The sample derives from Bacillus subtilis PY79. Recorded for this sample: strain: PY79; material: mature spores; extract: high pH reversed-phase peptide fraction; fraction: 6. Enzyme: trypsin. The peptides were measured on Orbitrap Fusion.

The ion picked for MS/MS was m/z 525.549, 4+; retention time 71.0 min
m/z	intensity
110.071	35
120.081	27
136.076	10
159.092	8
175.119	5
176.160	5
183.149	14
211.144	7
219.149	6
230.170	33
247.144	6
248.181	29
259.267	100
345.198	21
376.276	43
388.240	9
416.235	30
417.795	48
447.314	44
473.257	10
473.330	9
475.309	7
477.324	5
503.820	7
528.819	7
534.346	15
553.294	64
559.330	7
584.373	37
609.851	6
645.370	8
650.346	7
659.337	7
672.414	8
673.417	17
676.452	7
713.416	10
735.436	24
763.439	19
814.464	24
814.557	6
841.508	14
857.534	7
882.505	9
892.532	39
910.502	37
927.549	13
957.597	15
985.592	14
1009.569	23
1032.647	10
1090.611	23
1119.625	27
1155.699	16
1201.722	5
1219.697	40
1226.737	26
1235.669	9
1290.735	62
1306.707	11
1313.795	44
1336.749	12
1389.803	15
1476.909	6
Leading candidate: (tmt)-N(deam)AHPLFVYLTEHAK(tmt)
Assignment confidence: 99%
Other possibilities: -
Mods: a TMT 6/10/11-plex tag on the N-terminus, deamidation on N1 and a TMT 6/10/11-plex tag on K14 | Formula: C93[13C]8H153N21[15N]2O25 | Calculated mass: 2098.1617 Da | Share of listed intensity explained: 44% | Cleavages seen: 13 of 13 | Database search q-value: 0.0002 | Protein match: Glutathione peroxidase homolog BsaA (bsaA, P52035) | Protein positions: 101-114 | Order not shown by the fragments: none
Identified fragments:
H immonium 110.071
F immonium 120.081
Y immonium 136.076
cleaved tag 230.170
b1 345.198
y1 376.276
a2 388.240
b2 416.235
y2 447.314
b3 553.294
y3 584.373
b4 650.346
y4 713.416
a5 735.436
b5 763.439
y5 814.464
a6 882.505
b6 910.502
y6 927.549
b7 1009.569
y7 1090.611
y9 1336.749